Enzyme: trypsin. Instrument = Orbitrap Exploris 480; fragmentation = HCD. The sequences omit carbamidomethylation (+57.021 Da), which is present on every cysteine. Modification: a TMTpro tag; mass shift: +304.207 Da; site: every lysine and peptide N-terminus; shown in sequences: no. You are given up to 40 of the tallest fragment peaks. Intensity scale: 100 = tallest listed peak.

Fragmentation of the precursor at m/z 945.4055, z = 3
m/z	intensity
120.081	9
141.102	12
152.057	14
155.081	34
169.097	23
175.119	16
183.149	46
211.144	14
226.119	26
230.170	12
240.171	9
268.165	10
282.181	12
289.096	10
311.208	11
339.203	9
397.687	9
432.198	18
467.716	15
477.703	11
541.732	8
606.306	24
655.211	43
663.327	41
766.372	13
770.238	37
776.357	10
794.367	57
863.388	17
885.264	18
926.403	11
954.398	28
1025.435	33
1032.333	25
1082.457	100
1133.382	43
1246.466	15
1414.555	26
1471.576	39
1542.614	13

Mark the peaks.
y1 +R (175.119), y4 +CCC (655.211), y5 +D (770.238), y6 +D (885.264), y7 +F (1032.333), y8 +T (1133.382), y9 +L (1246.466), y11 +PA (1414.555), y12 +G (1471.576), y13 +A (1542.614), b3 +GED (606.306), b4 +G (663.327), b5 +M (794.367), b6 +C (954.398), b7 +A (1025.435), b8 +G (1082.457), b5-H2O (776.357), a5 (766.372), a6 (926.403), int(PA-CO) (141.102), int(GP) (155.081), int(PA) (169.097), int(PL-CO) (183.149), int(PL) (211.144), int(AGP) (226.119), int(GPL) (268.165), int(PLA) (282.181), int(CAG) (289.096), int(AGPL) (339.203), imm F (120.081)

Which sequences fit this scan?
#1 GEDGMCAGPLAGPALTFDDCCCR	very strong

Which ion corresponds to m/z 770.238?
The m/z 770.238 peak is y5, meaning the last 5 residues (DCCCR), charge 1+.

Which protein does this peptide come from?
Latent-transforming growth factor beta-binding protein 3 (LTBP3, Q9NS15), residues 1143 to 1165.